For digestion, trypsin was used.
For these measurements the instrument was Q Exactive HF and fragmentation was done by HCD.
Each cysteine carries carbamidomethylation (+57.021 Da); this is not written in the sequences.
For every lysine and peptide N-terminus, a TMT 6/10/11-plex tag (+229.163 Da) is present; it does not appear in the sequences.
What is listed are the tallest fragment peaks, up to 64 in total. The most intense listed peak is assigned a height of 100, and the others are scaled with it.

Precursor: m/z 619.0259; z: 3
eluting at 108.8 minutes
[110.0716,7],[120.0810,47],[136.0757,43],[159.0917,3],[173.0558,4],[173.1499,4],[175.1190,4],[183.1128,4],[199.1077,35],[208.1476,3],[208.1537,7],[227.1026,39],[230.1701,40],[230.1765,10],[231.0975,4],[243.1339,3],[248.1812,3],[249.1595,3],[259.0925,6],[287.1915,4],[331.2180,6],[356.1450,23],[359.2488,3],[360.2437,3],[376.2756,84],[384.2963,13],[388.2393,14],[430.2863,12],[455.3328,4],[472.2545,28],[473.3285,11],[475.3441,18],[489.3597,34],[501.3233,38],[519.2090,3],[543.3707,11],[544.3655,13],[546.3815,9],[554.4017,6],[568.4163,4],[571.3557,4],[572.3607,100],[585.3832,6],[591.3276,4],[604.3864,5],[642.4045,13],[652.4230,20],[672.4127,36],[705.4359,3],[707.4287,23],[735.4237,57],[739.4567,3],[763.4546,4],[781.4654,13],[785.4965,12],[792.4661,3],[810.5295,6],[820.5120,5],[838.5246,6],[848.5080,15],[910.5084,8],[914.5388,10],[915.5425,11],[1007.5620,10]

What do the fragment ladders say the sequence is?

Precursor at m/z 619.0259 and 3+, hence neutral mass 1854.056 Da.

y series | from C-terminus | start H2O + H+ (19.018):
y1 376.2756: +357.2578 = K(+229.16)
y2 489.3597: +113.0841 = L/I
y3 652.4230: +163.0633 = Y
y4 781.4654: +129.0424 = E
y5 910.5084: +129.0430 = E
y6 1007.5620: +97.0536 = P
Last y ion to MH+: 847.50 = a stretch that the mass alone does not identify

For the b series, read from the N-terminus and start from a proton (1.007):
b1 287.1915: +286.1842 = G with the terminal +229.16
b2 388.2393: +101.0478 = T
b3 501.3233: +113.0840 = L/I
b4 572.3607: +71.0374 = A
b5 735.4237: +163.0630 = Y
b6 848.5080: +113.0843 = L/I

The spectrum is assigned to GTLAYLPEEYIK, calculated mass 1854.054 Da. The masses do not tell L from I, so that choice is not read from the ladders.

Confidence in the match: 0.99
Annotated peaks: 376.2756 y1 | 489.3597 y2 | 652.4230 y3 | 781.4654 y4 | 910.5084 y5 | 1007.5620 y6 | 287.1915 b1 | 388.2393 b2 | 501.3233 b3 | 572.3607 b4 | 735.4237 b5 | 848.5080 b6 | 359.2488 y1-NH3 | 763.4546 y4-H2O | 360.2437 a2 | 473.3285 a3 | 544.3655 a4 | 707.4287 a5 | 820.5120 a6 | 199.1077 int(PE-CO) | 227.1026 int(PE) | 231.0975 int(EE-CO) | 259.0925 int(EE) | 356.1450 int(PEE) | 519.2090 int(PEEY) | 136.0757 imm(Y) | 230.1701 cleaved tag